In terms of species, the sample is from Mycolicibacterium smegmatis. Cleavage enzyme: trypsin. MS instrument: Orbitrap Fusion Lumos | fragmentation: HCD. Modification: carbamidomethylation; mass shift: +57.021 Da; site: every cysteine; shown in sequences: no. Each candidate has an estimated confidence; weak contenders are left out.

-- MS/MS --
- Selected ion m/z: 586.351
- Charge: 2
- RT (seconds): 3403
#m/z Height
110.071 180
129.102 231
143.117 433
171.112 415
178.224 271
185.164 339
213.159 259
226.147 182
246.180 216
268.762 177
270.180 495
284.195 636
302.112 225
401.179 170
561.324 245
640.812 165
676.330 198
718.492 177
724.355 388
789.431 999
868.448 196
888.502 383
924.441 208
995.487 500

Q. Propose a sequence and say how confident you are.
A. GLLVDIVTDVK
P(correct): 99%

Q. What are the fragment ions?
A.
789.431	y7+
284.195	b3+
143.117	a2+
171.112	b2+
888.502	y8+
185.164	int. LV-CO
213.159	int. LV
561.324	y5+
129.102	y1-H2O+
246.180	y2+

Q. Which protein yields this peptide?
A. MaoC-like dehydratase (MSMEI_0364, I7F5F7), residues 127 to 137.

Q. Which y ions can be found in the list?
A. y2, y5, y7 and y8.